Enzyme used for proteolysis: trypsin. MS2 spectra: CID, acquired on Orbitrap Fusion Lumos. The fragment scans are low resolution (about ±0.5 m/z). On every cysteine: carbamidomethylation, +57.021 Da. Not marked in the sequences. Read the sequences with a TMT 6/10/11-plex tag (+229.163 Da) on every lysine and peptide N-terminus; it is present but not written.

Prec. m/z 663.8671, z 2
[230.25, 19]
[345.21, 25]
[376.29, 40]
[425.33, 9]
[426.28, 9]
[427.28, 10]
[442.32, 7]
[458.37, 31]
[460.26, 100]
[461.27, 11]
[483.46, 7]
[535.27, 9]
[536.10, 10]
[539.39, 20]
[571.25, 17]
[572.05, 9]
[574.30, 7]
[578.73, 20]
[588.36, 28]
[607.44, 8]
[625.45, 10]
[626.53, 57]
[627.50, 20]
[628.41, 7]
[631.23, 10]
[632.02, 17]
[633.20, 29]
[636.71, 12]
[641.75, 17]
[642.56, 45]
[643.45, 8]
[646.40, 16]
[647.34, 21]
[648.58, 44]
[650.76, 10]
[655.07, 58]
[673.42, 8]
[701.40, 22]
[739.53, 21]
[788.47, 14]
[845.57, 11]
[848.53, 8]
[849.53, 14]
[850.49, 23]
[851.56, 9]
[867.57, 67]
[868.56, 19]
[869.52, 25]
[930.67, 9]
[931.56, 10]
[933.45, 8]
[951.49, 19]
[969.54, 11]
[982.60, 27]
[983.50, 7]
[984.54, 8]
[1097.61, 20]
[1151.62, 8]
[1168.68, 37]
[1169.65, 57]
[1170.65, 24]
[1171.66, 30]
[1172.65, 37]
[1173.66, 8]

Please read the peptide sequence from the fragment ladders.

The 2+ precursor at m/z 663.8671 corresponds to a neutral mass of 1325.720 Da.

From a start of water plus a proton (19.018), the y ions read from the C-terminal end:
y1 376.29: +357.27 = K(+229.16)
y2 539.39: +163.10 = Y
y3 626.53: +87.14 = S
y4 739.53: +113.00 = L/I
y5 867.57: +128.04 = Q
y6 982.60: +115.03 = D
Subtract the last y ion from the whole peptide (MH+): 344.13 = D with the terminal +229.16

b ions, from the N-terminus, starting at a proton (1.007):
b1 345.21: +344.20 = D with the terminal +229.16
b2 460.26: +115.05 = D
b3 588.36: +128.10 = Q
b4 701.40: +113.04 = L/I
b5 788.47: +87.07 = S
b6 951.49: +163.02 = Y
Last b -> MH+ - H2O (whole peptide): 357.23 = K(+229.16)

The peptide DDQLSYK is the match, with a theoretical mass of 1325.723 Da. Telling L from I takes more than these masses.

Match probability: 99%
Peaks accounted for: y1+ at 376.29 | y2+ at 539.39 | y3+ at 626.53 | y4+ at 739.53 | y5+ at 867.57 | y6+ at 982.60 | b1+ at 345.21 | b2+ at 460.26 | b3+ at 588.36 | b4+ at 701.40 | b5+ at 788.47 | b6+ at 951.49 | y5-H2O+ at 849.53 | y5-NH3+ at 850.49 | b2-H2O+ at 442.32 | b3-NH3+ at 571.25 | b6-H2O+ at 933.45 | a4+ at 673.42 | prec-H2O++ at 655.07 | b2+ isotope at 461.27 | y3+ isotope at 627.50 | y5-NH3+ isotope at 851.56 | y5+ isotope at 868.56 | y6+ isotope at 983.50